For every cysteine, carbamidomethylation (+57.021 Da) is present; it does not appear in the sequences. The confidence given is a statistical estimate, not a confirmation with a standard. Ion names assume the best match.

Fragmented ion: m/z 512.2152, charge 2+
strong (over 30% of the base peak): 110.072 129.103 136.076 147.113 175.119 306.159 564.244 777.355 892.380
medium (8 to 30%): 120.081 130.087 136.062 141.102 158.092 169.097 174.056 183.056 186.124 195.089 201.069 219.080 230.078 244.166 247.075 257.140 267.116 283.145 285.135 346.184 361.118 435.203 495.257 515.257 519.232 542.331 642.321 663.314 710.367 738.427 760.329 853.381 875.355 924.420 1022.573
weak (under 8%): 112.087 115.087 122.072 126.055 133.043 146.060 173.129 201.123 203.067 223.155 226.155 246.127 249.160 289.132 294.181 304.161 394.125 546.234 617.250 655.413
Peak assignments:
* 175.119 = y1 +R
* 306.159 = y2 +M
* 435.203 = y3 +E
* 564.244 = y4 +E
* 663.314 = y5 +V
* 777.355 = y6 +N
* 892.380 = y7 +D
* 247.075 = b2 +MD
* 361.118 = b3 +N
* 158.092 = y1-17
* 289.132 = y2-17
* 546.234 = y4-18
* 760.329 = y6-17
* 875.355 = y7-17
* 219.080 = a2
* 112.087 = imm R-17
Potential peptides:
- MDNVEEMR: 0.99
Formula: C39H66N12O16S2
Theoretical neutral mass: 1022.4161 Da
Mass error: -0.3 ppm
Bond coverage: 7 of 7
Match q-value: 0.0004
Species: Spodoptera frugiperda
Measured neutral mass: 1022.416 Da
Order taken from the database: none

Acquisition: The study's record names Spodoptera frugiperda and Trichoplusia ni. The sample: strain: Sf21; material: cells; extract: tryptic peptides, high pH reversed-phase prefractionated; method: MaxQuant Andromeda peak list, HCD FTMS. Proteins were subjected to digestion with trypsin. Fragment peaks have been charge-reduced to 1+ wherever their charge could be determined.